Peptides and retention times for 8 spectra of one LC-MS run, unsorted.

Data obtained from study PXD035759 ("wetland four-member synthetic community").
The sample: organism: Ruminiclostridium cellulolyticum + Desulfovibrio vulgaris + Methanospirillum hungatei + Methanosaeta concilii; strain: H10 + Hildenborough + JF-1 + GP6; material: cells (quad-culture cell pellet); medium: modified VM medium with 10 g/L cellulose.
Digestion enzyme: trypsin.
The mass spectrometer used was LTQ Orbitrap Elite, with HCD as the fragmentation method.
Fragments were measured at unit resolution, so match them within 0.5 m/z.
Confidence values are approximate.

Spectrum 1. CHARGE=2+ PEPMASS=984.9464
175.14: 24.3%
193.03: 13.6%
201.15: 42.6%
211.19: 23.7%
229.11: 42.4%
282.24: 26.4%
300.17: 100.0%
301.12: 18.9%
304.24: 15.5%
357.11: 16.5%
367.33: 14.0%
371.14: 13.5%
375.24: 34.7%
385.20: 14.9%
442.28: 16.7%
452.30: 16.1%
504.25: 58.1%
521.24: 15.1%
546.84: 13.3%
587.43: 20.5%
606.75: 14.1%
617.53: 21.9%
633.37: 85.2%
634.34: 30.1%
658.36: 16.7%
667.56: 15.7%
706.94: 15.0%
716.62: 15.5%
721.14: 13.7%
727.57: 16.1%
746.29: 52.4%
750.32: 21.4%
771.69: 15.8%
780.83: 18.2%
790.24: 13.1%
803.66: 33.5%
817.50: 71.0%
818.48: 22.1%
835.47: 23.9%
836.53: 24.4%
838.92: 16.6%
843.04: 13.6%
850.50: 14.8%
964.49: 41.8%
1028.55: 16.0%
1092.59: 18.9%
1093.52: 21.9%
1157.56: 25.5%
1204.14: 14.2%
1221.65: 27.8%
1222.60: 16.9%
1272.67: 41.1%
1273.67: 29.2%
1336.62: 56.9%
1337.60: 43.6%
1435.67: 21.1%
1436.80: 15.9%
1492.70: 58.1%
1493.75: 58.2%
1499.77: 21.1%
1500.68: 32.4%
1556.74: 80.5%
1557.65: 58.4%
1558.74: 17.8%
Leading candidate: EVALGYDEQM[Oxidation]AIEEAER (prob. 99%)
Peak labels:
ion	m/z
y1	175.14
a2	201.15
b2-H2O	211.19
b2	229.11
b3-H2O	282.24
b3	300.17
y2	304.24
y3	375.24
a4	385.20
a5	442.28
b5-H2O	452.30
y4	504.25
y9^2+	546.84
y5 or b6	633.37
y6	746.29
y12^2+	750.32
y7	817.50
y7 isotope	818.48
y14^2+	835.47
y8	964.49
y9	1092.59
y10	1221.65
y10 isotope	1222.60
y11	1336.62
y11 isotope	1337.60
y12	1499.77
y13	1556.74
y13 isotope	1557.65
RT: 41.4 min

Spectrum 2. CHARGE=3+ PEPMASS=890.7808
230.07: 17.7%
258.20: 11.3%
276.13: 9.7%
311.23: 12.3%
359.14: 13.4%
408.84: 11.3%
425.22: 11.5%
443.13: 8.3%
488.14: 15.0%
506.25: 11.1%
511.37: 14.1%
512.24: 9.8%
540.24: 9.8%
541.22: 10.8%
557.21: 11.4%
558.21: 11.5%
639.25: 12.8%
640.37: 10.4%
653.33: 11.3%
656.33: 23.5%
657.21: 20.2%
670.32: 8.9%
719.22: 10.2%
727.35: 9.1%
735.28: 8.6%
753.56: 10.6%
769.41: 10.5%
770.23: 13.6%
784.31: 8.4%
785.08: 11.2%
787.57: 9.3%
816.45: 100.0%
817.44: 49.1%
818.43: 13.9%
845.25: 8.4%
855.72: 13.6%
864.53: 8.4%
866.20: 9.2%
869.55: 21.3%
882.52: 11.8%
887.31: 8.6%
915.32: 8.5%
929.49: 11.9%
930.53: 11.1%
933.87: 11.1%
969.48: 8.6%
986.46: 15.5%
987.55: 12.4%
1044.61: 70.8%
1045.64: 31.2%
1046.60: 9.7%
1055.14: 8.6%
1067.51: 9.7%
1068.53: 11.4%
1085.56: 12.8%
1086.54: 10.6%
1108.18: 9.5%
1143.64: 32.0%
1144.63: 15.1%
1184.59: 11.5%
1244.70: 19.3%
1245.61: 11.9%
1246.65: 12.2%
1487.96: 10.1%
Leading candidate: DNEESVIQAVVGNATVDIPNVMVEK (prob. 99%)
Peak labels:
ion	m/z
b2	230.07
y2-H2O	258.20
y2	276.13
b3	359.14
y7^2+	408.84
b4	488.14
y4	506.25
b5-H2O	557.21
b5-NH3	558.21
b6-H2O	656.33
b7-H2O	769.41
y7	816.45
y7 isotope	817.44
b8	915.32
y8	929.49
b9-NH3	969.48
b9	986.46
b9 isotope	987.55
y9	1044.61
y9 isotope	1045.64
b10-H2O	1067.51
b10-NH3	1068.53
b10	1085.56
b10 isotope	1086.54
y10	1143.64
y10 isotope	1144.63
b11	1184.59
y11	1244.70
y11 isotope	1245.61
RT: 52.6 min

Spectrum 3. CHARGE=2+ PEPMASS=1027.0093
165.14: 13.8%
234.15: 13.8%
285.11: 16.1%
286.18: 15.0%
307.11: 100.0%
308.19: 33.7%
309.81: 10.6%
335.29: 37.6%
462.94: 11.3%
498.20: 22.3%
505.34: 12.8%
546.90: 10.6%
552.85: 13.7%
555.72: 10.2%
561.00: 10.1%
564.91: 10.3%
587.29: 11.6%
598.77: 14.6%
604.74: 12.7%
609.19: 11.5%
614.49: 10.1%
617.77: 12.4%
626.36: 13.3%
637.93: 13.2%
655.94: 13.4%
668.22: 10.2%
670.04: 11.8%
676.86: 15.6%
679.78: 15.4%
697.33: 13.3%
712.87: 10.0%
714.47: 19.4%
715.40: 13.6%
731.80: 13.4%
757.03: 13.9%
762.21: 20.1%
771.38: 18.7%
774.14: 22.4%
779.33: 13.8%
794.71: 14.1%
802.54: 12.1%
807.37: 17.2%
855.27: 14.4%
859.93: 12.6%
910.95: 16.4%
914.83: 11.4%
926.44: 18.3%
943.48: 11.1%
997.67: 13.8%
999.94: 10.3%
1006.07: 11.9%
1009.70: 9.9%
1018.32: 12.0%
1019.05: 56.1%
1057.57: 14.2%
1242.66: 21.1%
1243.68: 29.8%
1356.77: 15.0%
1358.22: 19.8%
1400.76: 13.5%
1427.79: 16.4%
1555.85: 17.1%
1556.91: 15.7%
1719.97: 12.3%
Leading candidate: MANLRENINSVNAQYTSK (prob. 98%)
Peak labels:
ion	m/z
y2	234.15
y3	335.29
y4	498.20
y5	626.36
y12^2+ or b12-H2O^2+	670.04
y6 or b6-H2O	697.33
b13^2+	714.47
b6	715.40
y9	997.67
prec-H2O^2+	1018.32
b11	1242.66
b12	1356.77
b13	1427.79
b14	1555.85
b14 isotope	1556.91
y15-NH3	1719.97
RT: 28.4 min

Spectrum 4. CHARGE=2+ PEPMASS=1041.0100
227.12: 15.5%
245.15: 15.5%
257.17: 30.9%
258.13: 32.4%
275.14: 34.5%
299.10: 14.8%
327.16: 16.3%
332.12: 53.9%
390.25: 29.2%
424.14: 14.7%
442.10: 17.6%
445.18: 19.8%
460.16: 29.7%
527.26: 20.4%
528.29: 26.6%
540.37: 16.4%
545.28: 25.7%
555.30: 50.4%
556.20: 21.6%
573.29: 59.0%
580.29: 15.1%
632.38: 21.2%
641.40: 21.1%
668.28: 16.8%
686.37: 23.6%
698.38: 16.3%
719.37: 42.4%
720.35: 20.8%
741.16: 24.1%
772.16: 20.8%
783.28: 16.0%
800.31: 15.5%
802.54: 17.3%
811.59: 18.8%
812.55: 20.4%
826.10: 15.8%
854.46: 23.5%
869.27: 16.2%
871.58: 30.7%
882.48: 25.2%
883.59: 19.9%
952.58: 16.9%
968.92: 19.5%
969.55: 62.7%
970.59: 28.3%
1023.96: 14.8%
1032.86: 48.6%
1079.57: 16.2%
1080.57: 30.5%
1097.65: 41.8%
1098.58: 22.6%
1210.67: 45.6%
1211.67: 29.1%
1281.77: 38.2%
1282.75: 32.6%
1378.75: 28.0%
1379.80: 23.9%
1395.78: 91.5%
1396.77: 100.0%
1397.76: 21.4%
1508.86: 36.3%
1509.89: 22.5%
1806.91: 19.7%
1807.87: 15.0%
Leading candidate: GASEDLINALQSYSNKDQK (prob. 99%)
Peak labels:
ion	m/z
y2-H2O	257.17
y2	275.14
b4-H2O	327.16
y3	390.25
b5-H2O	442.10
b5	460.16
y9-H2O^2+	540.37
a6	545.28
b6-H2O	555.30
b6-H2O isotope	556.20
b6	573.29
y5	632.38
y11^2+	641.40
b7-H2O	668.28
b7	686.37
y12^2+	698.38
y6	719.37
y6 isotope	720.35
b8-NH3	783.28
b8	800.31
y14-H2O^2+	802.54
y14^2+	811.59
b9-NH3	854.46
y15^2+	869.27
b9	871.58
y7	882.48
y8-NH3	952.58
y8	969.55
y8 isotope	970.59
y9-H2O	1079.57
y9-NH3	1080.57
y9	1097.65
y9 isotope	1098.58
y10	1210.67
y10 isotope	1211.67
y11	1281.77
y11 isotope	1282.75
y12-NH3	1378.75
y12-NH3 isotope	1379.80
y12	1395.78
y12 isotope	1396.77
y13	1508.86
y13 isotope	1509.89
b17	1806.91
b17 isotope	1807.87
RT: 43.8 min

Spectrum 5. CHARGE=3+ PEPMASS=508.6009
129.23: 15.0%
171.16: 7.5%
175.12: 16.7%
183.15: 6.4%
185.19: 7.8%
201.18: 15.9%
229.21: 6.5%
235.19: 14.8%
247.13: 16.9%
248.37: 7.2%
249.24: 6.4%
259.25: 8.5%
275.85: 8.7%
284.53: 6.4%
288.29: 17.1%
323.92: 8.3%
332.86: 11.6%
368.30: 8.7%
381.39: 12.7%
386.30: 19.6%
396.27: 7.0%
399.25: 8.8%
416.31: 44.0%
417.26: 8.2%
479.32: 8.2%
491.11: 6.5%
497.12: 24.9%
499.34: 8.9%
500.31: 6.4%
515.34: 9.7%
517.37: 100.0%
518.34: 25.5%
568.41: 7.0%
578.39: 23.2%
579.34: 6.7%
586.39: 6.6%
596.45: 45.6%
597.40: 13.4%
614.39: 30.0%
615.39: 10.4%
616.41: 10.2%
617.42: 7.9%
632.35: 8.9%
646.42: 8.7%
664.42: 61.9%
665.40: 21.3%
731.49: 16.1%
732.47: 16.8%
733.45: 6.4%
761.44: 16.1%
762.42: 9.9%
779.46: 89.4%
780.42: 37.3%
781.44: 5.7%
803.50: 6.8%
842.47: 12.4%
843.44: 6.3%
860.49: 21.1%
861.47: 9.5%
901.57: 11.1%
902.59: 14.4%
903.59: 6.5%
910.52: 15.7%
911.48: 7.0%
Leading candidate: EVKGTVMDFTQLR (prob. 99%)
Peak labels:
ion	m/z
y1	175.12
a2	201.18
b2	229.21
y4^2+	259.25
y2	288.29
y5^2+	332.86
y6-H2O^2+	381.39
a4	386.30
b4-H2O	396.27
y3-NH3	399.25
y3	416.31
y3 isotope	417.26
y4-H2O	499.34
b5	515.34
y4	517.37
y4 isotope	518.34
b6	614.39
b6 isotope	615.39
y5-H2O	646.42
y5	664.42
y5 isotope	665.40
y6-H2O	761.44
y6-H2O isotope	762.42
y6	779.46
y6 isotope	780.42
b8-H2O	842.47
b8	860.49
b8 isotope	861.47
y7	910.52
y7 isotope	911.48
RT: 37.1 min

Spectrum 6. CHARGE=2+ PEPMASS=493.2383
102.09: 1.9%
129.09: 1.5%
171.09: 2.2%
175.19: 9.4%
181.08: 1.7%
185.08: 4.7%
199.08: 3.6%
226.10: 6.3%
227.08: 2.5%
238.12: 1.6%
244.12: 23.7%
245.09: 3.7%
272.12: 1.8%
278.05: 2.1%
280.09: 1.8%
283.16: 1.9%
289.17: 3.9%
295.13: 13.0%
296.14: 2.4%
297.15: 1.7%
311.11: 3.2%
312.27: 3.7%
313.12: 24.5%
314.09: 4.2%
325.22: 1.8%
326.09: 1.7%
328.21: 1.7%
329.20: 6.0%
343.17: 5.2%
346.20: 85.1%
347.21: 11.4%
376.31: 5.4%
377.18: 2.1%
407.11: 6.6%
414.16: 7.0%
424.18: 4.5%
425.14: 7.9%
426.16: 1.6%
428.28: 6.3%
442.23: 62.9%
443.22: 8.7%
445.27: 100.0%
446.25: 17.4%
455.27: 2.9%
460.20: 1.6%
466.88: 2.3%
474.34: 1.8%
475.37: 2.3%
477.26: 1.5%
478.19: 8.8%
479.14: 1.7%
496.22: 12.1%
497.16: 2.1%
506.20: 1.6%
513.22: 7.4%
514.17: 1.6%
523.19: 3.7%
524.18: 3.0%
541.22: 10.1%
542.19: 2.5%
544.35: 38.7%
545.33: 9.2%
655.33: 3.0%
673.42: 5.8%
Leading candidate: [Gln->pyro-Glu]-QSNEVVGNR (prob. 99%)
Peak labels:
ion	m/z
a2	171.09
y1	175.19
b2	199.08
y2	289.17
b3-H2O	295.13
b3	313.12
y3-NH3	329.20
y3	346.20
a4	414.16
b4-H2O	424.18
b4-NH3	425.14
b4-NH3 isotope	426.16
y4-NH3	428.28
b4	442.23
b4 isotope	443.22
y4	445.27
y4 isotope	446.25
a5	513.22
b5-H2O	523.19
b5	541.22
b5 isotope	542.19
y5	544.35
y5 isotope	545.33
y6-H2O	655.33
y6	673.42
RT: 13.9 min

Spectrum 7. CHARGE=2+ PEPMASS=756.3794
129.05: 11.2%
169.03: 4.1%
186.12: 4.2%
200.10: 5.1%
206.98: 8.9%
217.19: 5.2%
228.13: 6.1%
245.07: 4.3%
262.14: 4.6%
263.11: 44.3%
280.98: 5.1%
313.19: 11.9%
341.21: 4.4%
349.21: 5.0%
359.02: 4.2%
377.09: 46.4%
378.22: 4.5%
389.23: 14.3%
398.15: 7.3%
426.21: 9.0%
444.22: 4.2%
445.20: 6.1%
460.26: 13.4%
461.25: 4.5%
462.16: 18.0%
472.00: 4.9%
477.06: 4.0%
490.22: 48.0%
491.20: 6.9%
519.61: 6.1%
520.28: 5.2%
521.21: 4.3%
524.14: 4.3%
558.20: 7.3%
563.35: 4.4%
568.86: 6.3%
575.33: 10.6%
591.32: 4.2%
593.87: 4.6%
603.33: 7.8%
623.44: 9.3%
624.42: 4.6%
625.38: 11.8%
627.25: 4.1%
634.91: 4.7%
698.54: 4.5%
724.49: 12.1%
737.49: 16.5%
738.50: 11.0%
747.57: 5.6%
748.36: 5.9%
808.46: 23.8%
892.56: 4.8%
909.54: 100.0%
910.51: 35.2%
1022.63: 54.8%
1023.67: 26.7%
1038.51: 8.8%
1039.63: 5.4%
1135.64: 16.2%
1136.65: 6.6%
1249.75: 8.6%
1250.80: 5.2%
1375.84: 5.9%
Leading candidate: M[Oxidation]DNLITANYAGGKK (prob. 99%)
Peak labels:
ion	m/z
y1-H2O	129.05
b2-H2O	245.07
b2	263.11
a3	349.21
b3-H2O	359.02
b3	377.09
b3 isotope	378.22
y4	389.23
y5	460.26
y5 isotope	461.25
a4	462.16
b4	490.22
b4 isotope	491.20
a5	575.33
b5	603.33
y6	623.44
y6 isotope	624.42
y12^2+	625.38
y7	737.49
y8	808.46
y9-NH3	892.56
y9	909.54
y9 isotope	910.51
y10	1022.63
y10 isotope	1023.67
y11	1135.64
y11 isotope	1136.65
y12	1249.75
y12 isotope	1250.80
RT: 19.5 min

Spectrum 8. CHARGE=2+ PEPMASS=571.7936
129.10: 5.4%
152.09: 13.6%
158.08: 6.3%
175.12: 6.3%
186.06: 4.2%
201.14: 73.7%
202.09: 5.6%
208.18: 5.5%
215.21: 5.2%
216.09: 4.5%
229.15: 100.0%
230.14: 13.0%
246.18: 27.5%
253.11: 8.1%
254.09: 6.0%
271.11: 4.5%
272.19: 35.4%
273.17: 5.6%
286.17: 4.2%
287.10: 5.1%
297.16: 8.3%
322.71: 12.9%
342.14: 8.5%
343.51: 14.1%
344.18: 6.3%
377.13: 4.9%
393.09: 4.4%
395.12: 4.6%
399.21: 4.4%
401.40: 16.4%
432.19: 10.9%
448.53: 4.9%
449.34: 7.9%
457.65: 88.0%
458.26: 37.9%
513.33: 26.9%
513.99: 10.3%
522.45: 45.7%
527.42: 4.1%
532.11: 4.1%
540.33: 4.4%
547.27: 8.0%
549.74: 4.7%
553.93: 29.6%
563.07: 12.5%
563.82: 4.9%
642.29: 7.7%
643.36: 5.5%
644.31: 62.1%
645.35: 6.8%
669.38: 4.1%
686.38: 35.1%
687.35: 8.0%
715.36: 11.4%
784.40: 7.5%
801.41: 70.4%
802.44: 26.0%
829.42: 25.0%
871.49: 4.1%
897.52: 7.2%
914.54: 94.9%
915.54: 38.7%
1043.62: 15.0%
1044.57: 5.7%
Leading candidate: VEIDDNGKPR (prob. 99%)
Peak labels:
ion	m/z
y1-NH3	158.08
y1	175.12
a2	201.14
b2	229.15
y2	272.19
b3	342.14
y7^2+	401.40
y8^2+	457.65
y9-H2O^2+	513.33
y9^2+	522.45
prec-H2O^2+	563.07
y6	686.38
y6 isotope	687.35
a7	715.36
y7-NH3	784.40
y7	801.41
y7 isotope	802.44
b8	871.49
y8-NH3	897.52
y8	914.54
y8 isotope	915.54
y9	1043.62
y9 isotope	1044.57
RT: 10.5 min